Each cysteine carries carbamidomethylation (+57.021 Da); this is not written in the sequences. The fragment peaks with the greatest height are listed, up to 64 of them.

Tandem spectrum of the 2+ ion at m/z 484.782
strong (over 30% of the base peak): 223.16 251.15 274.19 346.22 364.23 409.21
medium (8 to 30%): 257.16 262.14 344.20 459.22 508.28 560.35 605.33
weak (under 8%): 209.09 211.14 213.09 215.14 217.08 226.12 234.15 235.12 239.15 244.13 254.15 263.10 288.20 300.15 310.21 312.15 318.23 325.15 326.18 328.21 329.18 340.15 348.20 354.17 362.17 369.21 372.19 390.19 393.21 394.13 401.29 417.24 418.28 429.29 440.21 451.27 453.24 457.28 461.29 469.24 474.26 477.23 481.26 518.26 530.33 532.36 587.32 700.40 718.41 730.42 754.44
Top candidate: HIIPVFDK
How sure: 99%
Formula: C47H73N11O11; Explained intensity: 61%; Observed mass: 967.549 Da
Ion assignments:
262.14	y2+
409.21	y3+
508.28	y4+
605.33	y5+
718.41	y6+
251.15	b2+
364.23	b3+
461.29	b4+
560.35	b5+
244.13	y2-H2O+
587.32	y5-H2O+
700.40	y6-H2O+
346.22	b3-H2O+
223.16	a2+
532.36	a5+
211.14	int(IP)
263.10	int(FD)
310.21	int(IPV)
344.20	int(PVF)
457.28	int(IPVF)
459.22	int(PVFD)

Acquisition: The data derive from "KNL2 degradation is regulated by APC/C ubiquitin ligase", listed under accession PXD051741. Derived from Arabidopsis thaliana. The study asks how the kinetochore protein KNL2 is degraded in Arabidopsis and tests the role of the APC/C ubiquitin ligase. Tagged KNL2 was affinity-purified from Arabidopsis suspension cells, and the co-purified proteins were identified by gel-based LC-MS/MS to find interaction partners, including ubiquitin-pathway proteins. The sample: extract: IgG bead affinity purification, in-gel tryptic digest. Proteins were proteolysed with trypsin. Measurements were performed with maXis as the instrument.